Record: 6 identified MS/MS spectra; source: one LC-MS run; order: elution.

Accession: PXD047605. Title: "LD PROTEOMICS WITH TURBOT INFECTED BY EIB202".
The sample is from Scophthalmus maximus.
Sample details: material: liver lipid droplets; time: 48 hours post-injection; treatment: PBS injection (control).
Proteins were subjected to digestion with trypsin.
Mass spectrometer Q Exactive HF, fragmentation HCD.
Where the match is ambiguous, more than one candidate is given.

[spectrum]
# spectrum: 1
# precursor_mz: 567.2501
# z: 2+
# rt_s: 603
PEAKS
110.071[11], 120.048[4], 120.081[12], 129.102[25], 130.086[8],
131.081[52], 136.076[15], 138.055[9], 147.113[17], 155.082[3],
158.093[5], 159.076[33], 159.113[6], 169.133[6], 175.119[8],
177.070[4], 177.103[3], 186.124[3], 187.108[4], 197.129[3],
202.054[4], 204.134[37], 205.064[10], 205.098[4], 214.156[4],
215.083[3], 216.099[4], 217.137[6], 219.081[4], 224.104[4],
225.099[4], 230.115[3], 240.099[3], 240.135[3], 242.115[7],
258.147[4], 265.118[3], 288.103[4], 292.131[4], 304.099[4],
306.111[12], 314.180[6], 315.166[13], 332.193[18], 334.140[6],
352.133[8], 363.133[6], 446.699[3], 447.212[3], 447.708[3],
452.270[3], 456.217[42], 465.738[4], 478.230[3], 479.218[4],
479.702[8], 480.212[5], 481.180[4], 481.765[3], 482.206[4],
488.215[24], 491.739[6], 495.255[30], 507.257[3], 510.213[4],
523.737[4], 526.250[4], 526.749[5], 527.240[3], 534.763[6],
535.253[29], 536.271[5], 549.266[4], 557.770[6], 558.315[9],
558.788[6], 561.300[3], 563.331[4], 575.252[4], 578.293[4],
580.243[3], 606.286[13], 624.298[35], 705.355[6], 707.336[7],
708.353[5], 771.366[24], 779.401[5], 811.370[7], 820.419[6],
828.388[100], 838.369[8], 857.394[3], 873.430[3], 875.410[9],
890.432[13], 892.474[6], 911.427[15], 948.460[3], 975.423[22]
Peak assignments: immonium F (120.081), y1-H2O (129.102), y1-NH3 (130.086), a2 (131.081), immonium Y (136.076), y1 (147.113), b2 (159.076), internal M[Oxidation]G-CO (177.070), internal GF-CO (177.103), y2-H2O (186.124), y2-NH3 (187.108), y2 (204.134), internal M[Oxidation]G (205.064), internal GF (205.098), internal AM[Oxidation] (219.081), b3-CH4SO (242.115), b3-H2O (288.103), internal YQ (292.131), b3 (306.111), y3-H2O (314.180), y3-NH3 (315.166), y3 (332.193), internal GFE (334.140), internal M[Oxidation]GF (352.133), b4 (363.133), y8-CH4SO++ (456.217), y4-NH3 (478.230), y8-NH3++ (479.702), y8++ (488.215), y4 (495.255), y9++ (523.737), p-CH4SO++ (535.253), y5-H2O (606.286), y5 (624.298), y6 (771.366), y7 (828.388), y8-CH4SO (911.427), y8 (975.423)
Best hit: SAM[Oxidation]GFEYQGK
How sure: 0.99
Precursor error: -0.2 ppm | Matched intensity: 69% | Observed mass: 1132.486 Da

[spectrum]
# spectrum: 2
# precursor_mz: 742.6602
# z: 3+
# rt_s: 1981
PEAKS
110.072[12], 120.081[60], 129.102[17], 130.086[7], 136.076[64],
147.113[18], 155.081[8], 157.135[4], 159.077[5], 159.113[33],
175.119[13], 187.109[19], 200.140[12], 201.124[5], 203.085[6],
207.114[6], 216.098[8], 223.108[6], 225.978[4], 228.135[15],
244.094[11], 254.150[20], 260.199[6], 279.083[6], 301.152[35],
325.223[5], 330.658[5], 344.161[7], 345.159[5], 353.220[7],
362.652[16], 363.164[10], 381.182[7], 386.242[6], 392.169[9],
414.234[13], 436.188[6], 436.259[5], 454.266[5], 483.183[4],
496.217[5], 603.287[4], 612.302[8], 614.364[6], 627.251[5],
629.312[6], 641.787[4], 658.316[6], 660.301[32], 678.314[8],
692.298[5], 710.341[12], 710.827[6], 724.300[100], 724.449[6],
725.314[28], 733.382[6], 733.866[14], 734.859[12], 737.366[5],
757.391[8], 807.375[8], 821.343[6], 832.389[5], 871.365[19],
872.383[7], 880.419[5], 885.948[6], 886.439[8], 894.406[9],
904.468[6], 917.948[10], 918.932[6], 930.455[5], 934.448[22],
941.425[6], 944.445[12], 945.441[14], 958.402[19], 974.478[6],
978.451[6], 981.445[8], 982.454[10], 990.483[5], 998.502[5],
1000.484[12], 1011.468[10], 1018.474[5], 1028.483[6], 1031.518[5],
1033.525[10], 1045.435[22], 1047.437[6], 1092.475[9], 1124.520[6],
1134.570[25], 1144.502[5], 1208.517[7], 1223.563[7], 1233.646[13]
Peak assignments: immonium F (120.081), y1-H2O (129.102), y1-NH3 (130.086), immonium Y (136.076), y1 (147.113), a2 (159.113), b2 (187.109), internal NI-CO (200.140), internal IS (201.124), internal SQ (216.098), internal NI (228.135), b3 (301.152), y6++ (362.652), y3-H2O (363.164), y3 (381.182), a4 (386.242), b4 (414.234), y7++ (436.188), b6-NH3 (612.302), y5 (627.251), y6-CH4SO (660.301), y6 (724.300), b7 (757.391), y7-CH4SO (807.375), y7 (871.365), y8-CH4SO (894.406), y8 (958.402), a10 (990.483), b10-H2O (1000.484), b10 (1018.474), y9 (1045.435), y10-CH4SO (1144.502), y10 (1208.517)
Best hit: SVNISQQSSSYSSFPMDSM[Oxidation]K
How sure: 0.95
Precursor error: -1.3 ppm | Matched intensity: 53% | Observed mass: 2224.959 Da

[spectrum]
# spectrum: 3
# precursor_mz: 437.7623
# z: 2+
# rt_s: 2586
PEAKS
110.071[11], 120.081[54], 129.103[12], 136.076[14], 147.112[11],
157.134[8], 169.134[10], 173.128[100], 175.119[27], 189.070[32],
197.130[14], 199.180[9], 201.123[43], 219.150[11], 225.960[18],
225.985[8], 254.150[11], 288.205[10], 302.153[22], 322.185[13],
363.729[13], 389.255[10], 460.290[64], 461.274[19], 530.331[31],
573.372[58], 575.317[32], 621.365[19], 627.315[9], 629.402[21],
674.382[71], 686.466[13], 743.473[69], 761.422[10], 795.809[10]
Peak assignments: y1 (175.119), b2 (189.070), y2 (288.205), b3 (302.153), y7-NH3++ (363.729), y3 (389.255), y4 (460.290), y5 (573.372), y6 (686.466), y7 (743.473)
Best hit: MGLLATLR
How sure: 0.99
Precursor error: -0.6 ppm | Matched intensity: 36% | Observed mass: 873.510 Da

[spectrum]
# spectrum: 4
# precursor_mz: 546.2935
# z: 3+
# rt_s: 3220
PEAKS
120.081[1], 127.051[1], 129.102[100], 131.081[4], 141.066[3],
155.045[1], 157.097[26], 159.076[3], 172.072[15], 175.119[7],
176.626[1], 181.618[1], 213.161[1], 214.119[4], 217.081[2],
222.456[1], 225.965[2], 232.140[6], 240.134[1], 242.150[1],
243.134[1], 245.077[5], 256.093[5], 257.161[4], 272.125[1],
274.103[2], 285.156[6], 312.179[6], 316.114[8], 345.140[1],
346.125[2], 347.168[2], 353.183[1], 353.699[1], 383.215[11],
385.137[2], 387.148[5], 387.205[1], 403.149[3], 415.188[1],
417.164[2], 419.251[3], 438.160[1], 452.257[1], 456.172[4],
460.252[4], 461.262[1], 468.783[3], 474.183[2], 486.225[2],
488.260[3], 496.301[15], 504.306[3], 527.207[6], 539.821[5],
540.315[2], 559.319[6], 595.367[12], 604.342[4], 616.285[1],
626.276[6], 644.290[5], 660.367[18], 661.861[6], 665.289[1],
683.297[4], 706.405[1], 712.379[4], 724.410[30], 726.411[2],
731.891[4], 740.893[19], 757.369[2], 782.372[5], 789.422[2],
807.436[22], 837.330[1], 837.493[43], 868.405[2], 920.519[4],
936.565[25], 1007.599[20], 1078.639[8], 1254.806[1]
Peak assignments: a2 (129.102), internal GT-CO (131.081), internal GT-H2O (141.066), b2 (157.097), internal GT (159.076), y1 (175.119), internal VI (213.161), b3 (214.119), internal TD (217.081), internal AAV (242.150), internal IE (243.134), internal DE (245.077), internal GTD-H2O (256.093), internal EAA (272.125), internal GTD (274.103), y2 (312.179), internal DEA (316.114), internal TDE (346.125), y6-H2O++ (353.699), y3 (383.215), internal DEAA (387.148), internal GTDE (403.149), internal TDEA (417.164), y7++ (419.251), y8++ (468.783), y4 (496.301), y9++ (504.306), y10++ (539.821), y5 (595.367), y11++ (604.342), y12++ (661.861), b8-H2O (683.297), y6-H2O (706.405), y13++ (712.379), y6 (724.410), y14++ (740.893), b9-H2O (782.372), y7 (837.493), y8 (936.565), y9 (1007.599), y10 (1078.639)
Best hit: GVGTDEAAVIEVLAHR
How sure: 0.99
Precursor error: +0.4 ppm | Matched intensity: 73% | Observed mass: 1635.859 Da

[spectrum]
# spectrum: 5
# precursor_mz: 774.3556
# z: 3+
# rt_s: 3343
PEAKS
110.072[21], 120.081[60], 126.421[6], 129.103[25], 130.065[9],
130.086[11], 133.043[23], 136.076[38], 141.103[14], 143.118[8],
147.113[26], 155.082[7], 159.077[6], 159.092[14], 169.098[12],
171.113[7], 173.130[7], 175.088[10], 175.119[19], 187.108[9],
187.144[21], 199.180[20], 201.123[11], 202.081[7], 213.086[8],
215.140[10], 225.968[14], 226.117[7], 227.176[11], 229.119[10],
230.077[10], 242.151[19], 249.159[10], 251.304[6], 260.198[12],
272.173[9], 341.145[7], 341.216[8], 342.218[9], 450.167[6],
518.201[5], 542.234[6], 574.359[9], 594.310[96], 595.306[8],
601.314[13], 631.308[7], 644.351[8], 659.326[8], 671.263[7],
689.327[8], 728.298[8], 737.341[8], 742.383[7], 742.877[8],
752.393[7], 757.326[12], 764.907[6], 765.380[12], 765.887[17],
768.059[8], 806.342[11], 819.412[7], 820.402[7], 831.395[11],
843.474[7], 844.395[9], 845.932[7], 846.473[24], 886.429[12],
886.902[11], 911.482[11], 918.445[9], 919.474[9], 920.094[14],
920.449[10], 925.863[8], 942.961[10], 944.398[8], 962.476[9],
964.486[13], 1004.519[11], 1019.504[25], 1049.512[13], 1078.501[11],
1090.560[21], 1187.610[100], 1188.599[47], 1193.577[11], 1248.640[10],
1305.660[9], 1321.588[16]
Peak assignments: immonium F (120.081), y1-H2O (129.103), y1-NH3 (130.086), immonium C(cam) (133.043), y1 (147.113), a2 (202.081), internal PAG (226.117), b2 (230.077), y2 (260.198), internal PAGD (341.145), y6 (574.359), y12++ (594.310), b6 (671.263), y11 (1090.560), y12 (1187.610)
Best hit: DNPTNEGFC[Carbamidomethyl]VPAGDC[Carbamidomethyl]LGTGVLK
How sure: 0.90
Precursor error: -0.6 ppm | Matched intensity: 33% | Observed mass: 2320.045 Da

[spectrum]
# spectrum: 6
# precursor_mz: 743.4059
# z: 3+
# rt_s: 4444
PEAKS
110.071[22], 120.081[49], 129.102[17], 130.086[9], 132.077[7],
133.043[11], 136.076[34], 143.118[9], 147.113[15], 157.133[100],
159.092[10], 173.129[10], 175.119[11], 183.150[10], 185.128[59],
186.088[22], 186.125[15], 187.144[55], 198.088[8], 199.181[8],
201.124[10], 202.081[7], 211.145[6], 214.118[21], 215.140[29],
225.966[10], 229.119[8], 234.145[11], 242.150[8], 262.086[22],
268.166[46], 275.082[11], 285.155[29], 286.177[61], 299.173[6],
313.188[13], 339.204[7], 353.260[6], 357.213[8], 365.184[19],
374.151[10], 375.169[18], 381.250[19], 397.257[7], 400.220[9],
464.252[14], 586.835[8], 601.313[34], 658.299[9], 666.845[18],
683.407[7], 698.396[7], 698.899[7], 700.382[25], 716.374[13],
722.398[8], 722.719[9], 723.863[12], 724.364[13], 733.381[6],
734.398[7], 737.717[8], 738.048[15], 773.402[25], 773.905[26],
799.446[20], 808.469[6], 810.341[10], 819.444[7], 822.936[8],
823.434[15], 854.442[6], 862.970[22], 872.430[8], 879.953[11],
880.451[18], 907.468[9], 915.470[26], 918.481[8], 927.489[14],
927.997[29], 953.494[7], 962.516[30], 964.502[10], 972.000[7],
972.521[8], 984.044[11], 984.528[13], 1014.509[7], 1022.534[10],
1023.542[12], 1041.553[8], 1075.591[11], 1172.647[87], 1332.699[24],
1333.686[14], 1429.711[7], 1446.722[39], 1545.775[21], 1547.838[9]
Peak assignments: immonium H (110.071), y1-H2O (129.102), y1-NH3 (130.086), immonium C(cam) (133.043), immonium Y (136.076), y1 (147.113), a2 (157.133), internal PL-CO (183.150), b2 (185.128), internal AN (186.088), internal NV-CO (186.125), internal IT-CO (187.144), internal PL (211.145), internal NV (214.118), internal IT (215.140), y2 (234.145), b3-H2O (268.166), internal NC[Carbamidomethyl] (275.082), internal ANV (285.155), b3 (286.177), internal IAN (299.173), internal NVV (313.188), y3 (365.184), internal VNC[Carbamidomethyl] (374.151), b4-H2O (381.250), internal TIAN (400.220), y4 (464.252), y10++ (586.835), y5 (601.313), y11++ (666.845), b7 (683.407), y6 (700.382), y12++ (723.863), y12++ M+1 (724.364), p-NH3+++ (737.717), p-NH3+++ M+1 (738.048), y13++ (773.402), y13++ M+1 (773.905), y7 (799.446), y14++ (822.936), y14++ M+1 (823.434), y15++ (879.953), y15++ M+1 (880.451), y16++ (915.470), y8 (962.516), y17++ (972.000), y18++ (1022.534), b19++ (1041.553), y9 (1075.591), y10 (1172.647), y11 (1332.699), y12-NH3 (1429.711), y12 (1446.722), y13 (1545.775)
Best hit: AITIANVVNC[Carbamidomethyl]PLYVVHVMSK
How sure: 0.99
Precursor error: +4.6 ppm | Matched intensity: 71% | Observed mass: 2227.196 Da